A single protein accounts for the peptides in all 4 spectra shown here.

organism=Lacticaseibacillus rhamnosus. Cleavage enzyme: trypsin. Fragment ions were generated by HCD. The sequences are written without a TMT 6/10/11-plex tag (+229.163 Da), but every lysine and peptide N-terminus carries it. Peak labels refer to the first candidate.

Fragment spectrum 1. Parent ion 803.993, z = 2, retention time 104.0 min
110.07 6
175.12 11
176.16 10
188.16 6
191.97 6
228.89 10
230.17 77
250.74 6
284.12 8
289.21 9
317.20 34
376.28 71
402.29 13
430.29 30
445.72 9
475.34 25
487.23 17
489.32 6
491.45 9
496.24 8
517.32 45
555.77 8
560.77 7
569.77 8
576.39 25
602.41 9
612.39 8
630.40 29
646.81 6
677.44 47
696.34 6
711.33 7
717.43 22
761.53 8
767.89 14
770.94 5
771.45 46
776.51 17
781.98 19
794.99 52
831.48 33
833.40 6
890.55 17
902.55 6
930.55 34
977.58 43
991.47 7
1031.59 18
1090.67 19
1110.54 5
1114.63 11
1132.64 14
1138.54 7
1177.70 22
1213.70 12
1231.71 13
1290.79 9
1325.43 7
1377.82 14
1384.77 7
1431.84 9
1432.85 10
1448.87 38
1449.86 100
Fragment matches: y1 +K (376.28); y2 +V (475.34); y3 +T (576.39); y4 +T (677.44); y5 +V (776.51); y6 +N (890.55); y7 +S (977.58); y8 +L (1090.67); y9 +S (1177.70); y10 +L (1290.79); b1 +S (317.20); b2 +L (430.29); b3 +S (517.32); b4 +L (630.40); b5 +S (717.43); b6 +N (831.48); b7 +V (930.55); b8 +T (1031.59); b9 +T (1132.64); b10 +V (1231.71); b4-H2O (612.39); b9-H2O (1114.63); b10-H2O (1213.70); a1 (289.21); a2 (402.29); a3 (489.32); a4 (602.41); a7 (902.55); precursor-H2O++ (794.99); tag ion (230.17)
Top candidate: SLSLSNVTTVK, confident

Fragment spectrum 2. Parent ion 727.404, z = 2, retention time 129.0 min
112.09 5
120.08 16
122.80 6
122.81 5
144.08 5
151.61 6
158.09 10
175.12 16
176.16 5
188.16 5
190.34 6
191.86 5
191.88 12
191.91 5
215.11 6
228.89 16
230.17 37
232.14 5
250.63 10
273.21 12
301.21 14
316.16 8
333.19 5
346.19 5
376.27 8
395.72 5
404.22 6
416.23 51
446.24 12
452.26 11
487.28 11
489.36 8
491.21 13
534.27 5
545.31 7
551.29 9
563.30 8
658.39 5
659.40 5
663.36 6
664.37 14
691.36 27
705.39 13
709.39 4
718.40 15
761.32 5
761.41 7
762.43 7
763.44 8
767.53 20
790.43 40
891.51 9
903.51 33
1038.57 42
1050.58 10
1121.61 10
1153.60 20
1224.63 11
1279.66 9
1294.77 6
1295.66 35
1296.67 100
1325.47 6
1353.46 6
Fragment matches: y1 +R (175.12); y2 +G (232.14); y3 +T (333.19); y4 +A (404.22); y5 +F (551.29); y6 +L (664.37); y7 +V (763.44); y8 +Q (891.51); y9 +F (1038.57); y10 +D (1153.60); b1 +A (301.21); b2 +D (416.23); b3 +F (563.30); b4 +Q (691.36); b5 +V (790.43); b6 +L (903.51); b7 +F (1050.58); b8 +A (1121.61); y1-NH3 (158.09); y2-NH3 (215.11); y3-NH3 (316.16); y5-NH3 (534.27); a1 (273.21); a4 (663.36); a5 (762.43); precursor-H2O++ (718.40); Imm-R-NH3 (112.09); Imm-F (120.08); tag ion (230.17)
Top candidate: ADFQVLFATGR, confident

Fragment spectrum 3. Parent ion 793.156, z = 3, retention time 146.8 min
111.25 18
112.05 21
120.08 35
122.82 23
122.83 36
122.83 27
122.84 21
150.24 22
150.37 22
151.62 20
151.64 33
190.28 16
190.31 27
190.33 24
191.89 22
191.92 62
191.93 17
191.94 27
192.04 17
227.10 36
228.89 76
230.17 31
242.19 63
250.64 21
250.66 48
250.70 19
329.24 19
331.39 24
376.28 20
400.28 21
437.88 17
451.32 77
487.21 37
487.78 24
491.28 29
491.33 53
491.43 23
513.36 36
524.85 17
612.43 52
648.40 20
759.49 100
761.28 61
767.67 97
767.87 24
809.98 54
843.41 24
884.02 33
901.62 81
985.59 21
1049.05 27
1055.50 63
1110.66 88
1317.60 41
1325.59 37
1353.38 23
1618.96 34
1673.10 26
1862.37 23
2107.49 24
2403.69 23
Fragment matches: y1 +K (376.28); y4 +PAK (901.62); y4++ (451.32); y5++ +F (524.85); y11 (1618.96); y11++ (809.98); b1 +V (329.24); b2 +A (400.28); b3 +I (513.36); b4 +V (612.43); b5 +F (759.49); b7 +PE (985.59); Imm-F (120.08); tag ion (230.17)
Top candidate: VAIVFPEVASSFPAKK, confident

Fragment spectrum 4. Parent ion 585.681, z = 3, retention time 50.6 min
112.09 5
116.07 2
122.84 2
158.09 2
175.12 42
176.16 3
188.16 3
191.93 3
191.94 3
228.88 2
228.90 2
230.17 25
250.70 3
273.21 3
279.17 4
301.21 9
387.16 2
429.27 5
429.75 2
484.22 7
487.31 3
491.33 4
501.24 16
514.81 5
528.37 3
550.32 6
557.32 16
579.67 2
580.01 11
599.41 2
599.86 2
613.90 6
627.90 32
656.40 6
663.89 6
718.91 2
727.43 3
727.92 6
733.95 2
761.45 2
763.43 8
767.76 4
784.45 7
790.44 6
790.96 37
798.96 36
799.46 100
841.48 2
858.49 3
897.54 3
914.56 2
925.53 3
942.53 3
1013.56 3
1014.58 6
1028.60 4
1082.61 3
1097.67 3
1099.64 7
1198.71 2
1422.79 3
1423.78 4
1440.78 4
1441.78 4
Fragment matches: y1 +R (175.12); y4 +PND (501.24); y5 +K (858.49); y5++ (429.75); y7 +GL (1028.60); y7++ (514.81); y8 +A (1099.64); y8++ (550.32); y9 +V (1198.71); y9++ (599.86); y10++ +Q (663.89); y11++ +Q (727.92); b1 +A (301.21); b2 +Q (429.27); b3 +Q (557.32); b4 +V (656.40); b5 +A (727.43); b6 +G (784.45); b7 +L (897.54); b8++ +K (627.90); b11++ +PND (790.96); y1-NH3 (158.09); y3-NH3 (387.16); y4-NH3 (484.22); y8-NH3 (1082.61); y11-H2O++ (718.91); a1 (273.21); precursor-H2O+++ (579.67); precursor-NH3+++ (580.01); int. GLK (528.37); int. AGLK (599.41); Imm-R-NH3 (112.09); tag ion (230.17)
Top candidate: AQQVAGLKPNDR, confident

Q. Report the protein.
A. UDP-N-acetylglucosamine--N-acetylmuramyl-(pentapeptide) pyrophosphoryl-undecaprenol N-acetylglucosamine transferase (murG, A0A7Y7QE10).

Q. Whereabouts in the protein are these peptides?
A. SLSLSNVTTVK (65-75), VAIVFPEVASSFPAKK (141-156), AQQVAGLKPNDR (165-176), ADFQVLFATGR (215-225).

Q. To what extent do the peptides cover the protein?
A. Coverage = 50/363 residues = 14%.